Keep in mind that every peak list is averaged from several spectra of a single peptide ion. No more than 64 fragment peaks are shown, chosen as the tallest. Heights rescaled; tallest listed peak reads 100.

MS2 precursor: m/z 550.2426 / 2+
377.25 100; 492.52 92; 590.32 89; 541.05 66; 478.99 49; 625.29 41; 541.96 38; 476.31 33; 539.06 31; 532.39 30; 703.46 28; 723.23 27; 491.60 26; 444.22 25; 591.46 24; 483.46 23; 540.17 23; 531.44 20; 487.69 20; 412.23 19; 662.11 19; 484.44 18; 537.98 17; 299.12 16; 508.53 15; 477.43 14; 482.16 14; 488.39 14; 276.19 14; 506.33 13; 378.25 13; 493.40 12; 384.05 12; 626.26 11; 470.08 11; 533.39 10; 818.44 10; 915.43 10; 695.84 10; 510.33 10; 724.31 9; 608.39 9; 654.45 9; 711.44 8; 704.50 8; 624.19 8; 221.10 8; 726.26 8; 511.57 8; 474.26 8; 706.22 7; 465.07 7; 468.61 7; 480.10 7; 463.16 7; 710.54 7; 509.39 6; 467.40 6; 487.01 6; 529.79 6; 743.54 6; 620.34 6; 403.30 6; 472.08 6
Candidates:
  NS[Phospho]DINVTTR (confident, 99%)
Mods: phosphorylation on S2
Calculated mass: 1098.4707 Da
Share of listed intensity explained: 46%
Cleavages seen: 6 of 8
Stretches of unproven order: N1-S2, T8-R9
Marked peaks:
276.19: y2
299.12: b3-H3PO4
377.25: y3
378.25: y3 isotope
412.23: b4-H3PO4
476.31: y4
477.43: y4 isotope
482.16: a4
510.33: b4
541.05: parent-H2O 2+
590.32: y5
591.46: y5 isotope
624.19: b5
625.29: b6-H3PO4
626.26: b6-H3PO4 isotope
703.46: y6
704.50: y6 isotope
706.22: b6-NH3
723.23: b6
724.31: b6 isotope
726.26: b7-H3PO4
818.44: y7

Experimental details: Species sampled: Plasmodium falciparum. Fragmentation used: CID. Low-resolution MS/MS; allow 0.5 m/z on fragment masses.